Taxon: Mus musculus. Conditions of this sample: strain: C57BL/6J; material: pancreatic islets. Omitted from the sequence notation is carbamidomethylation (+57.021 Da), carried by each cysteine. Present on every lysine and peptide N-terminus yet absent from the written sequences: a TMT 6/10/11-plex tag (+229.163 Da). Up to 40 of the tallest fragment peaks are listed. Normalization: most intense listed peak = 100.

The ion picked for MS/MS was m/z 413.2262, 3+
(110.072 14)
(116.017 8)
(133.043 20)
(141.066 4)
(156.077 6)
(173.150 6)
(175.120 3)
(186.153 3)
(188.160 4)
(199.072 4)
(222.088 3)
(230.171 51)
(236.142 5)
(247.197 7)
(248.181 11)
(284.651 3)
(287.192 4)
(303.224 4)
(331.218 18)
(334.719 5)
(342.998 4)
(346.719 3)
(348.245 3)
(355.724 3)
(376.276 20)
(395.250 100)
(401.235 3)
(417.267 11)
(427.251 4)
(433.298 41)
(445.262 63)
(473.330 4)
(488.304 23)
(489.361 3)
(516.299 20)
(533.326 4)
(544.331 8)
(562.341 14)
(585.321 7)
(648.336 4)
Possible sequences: {"TNACEGK": 0.99}
Mods: only the fixed ones; Chemical formula: C45[13C]8H90N12[15N]2O17S; Precursor mass error: +2.4 ppm; Bond coverage: 6 of 6; Source protein: Neuroendocrine convertase 2 (Pcsk2, P21661); Protein's organism: Mus musculus
Peak identities:
376.276: y1+
433.298: y2+
562.341: y3+
331.218: b1+
445.262: b2+
516.299: b3+
544.331: y3-H2O+
427.251: b2-H2O+
303.224: a1+
417.267: a2+
488.304: a3+
133.043: imm. C(cam)
230.171: whole tag